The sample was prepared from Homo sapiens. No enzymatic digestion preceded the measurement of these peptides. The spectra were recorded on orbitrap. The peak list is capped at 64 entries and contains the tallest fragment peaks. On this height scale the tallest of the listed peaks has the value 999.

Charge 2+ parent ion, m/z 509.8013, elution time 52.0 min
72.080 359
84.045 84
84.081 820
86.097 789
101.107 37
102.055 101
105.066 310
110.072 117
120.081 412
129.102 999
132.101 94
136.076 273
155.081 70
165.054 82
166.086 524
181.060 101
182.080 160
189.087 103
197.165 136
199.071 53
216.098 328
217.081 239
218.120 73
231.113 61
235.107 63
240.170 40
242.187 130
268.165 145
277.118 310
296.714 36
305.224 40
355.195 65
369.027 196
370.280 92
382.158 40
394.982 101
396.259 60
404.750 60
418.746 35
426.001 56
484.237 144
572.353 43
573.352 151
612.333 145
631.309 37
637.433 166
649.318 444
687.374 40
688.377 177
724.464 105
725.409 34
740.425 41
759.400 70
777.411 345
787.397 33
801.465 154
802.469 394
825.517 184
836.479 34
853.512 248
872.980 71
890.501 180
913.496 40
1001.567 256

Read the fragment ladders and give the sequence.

From precursor m/z 509.8013 and charge 2+, the neutral mass comes to 1017.588 Da.

With water plus a proton (19.018) as the starting point, the y ladder from the C-terminus reads:
y1 166.086: +147.068 = F
y3 382.158: +216.072 = a gap consistent with D + T, or E + S
y(n) 649.318: +267.160 = a gap of unknown composition
y(n) 777.411: +128.093 = K
y(n) 890.501: +113.090 = L/I
Mass difference, last y ion to MH+: 128.09 = K

b-ion ladder, read starting at the N-terminus, from a single proton (1.007):
b2 242.187: +241.180 = a gap consistent with K + L/I
b3 370.280: +128.093 = K
b(n) 637.433: +267.153 = a gap of unknown composition
b(n) 724.464: +87.031 = S
b(n) 853.512: +129.048 = E
Step from the last b ion to MH+ less water: 147.07 = F

These steps get as far as KLK<267.153>SEF, leaving the gaps open. L is written for L/I.

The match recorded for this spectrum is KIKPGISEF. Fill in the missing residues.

267.153 Da is PGI, whose residues add up to 267.158.
The whole peptide comes to 1017.586 Da, against 1017.588 measured.

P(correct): 99%
Annotated peaks:
m/z 84.081: immonium K-NH3
m/z 86.097: immonium L/I
m/z 166.086: y1
m/z 649.318: y6
m/z 120.081: immonium F
m/z 777.411: y7
m/z 277.118: y2-H2O
m/z 853.512: b8
m/z 825.517: a8
m/z 890.501: y8
m/z 637.433: b6
m/z 268.165: int(PGI)
m/z 484.237: int(PGISE)
m/z 242.187: b2
m/z 724.464: b7
m/z 102.055: immonium E
m/z 370.280: b3
m/z 84.045: immonium E-H2O
m/z 759.400: y7-H2O
m/z 355.195: int(PGIS)
m/z 396.259: int(IKPG)
m/z 382.158: y3
m/z 631.309: y6-H2O
m/z 101.107: a1
m/z 418.746: b8-NH3++
m/z 836.479: b8-NH3